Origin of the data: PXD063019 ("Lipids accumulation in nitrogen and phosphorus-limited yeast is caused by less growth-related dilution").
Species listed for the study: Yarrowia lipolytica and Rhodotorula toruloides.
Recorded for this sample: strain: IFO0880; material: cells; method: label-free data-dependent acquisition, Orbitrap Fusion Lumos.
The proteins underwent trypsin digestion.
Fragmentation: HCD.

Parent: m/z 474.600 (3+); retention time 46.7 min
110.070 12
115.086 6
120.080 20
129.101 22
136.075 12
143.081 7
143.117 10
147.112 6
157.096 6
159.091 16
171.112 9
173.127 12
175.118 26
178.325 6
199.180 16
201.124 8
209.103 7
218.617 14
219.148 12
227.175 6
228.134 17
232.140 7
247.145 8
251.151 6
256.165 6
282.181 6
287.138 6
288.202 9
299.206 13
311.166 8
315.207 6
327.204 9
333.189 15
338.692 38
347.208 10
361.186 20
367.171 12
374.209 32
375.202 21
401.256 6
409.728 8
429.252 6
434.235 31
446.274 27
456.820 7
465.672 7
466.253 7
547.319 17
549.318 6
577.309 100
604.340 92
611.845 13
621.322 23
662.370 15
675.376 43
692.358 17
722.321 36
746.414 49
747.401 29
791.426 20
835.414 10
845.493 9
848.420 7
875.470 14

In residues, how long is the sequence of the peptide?
Peptide length = 15 residues.

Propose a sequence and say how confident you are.
HAASPLVAAGLTTGR, probability 99%

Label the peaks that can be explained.
175.118,y1+
232.140,y2+
333.189,y3+
434.235,y4+
547.319,y5+
604.340,y6+
675.376,y7+
746.414,y8+
209.103,b2+
367.171,b4+
577.309,b6+
338.692,b7++
374.209,b8++
409.728,b9++
875.470,b10+
115.086,int(AA-CO)
143.081,int(AA)
143.117,int(VA-CO)
171.112,int(VA)
110.070,immonium H

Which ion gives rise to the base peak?
The peak at m/z 577.309 is b6+: the first 6 residues (HAASPL), charge 1+.

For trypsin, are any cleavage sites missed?
Missed sites: 0.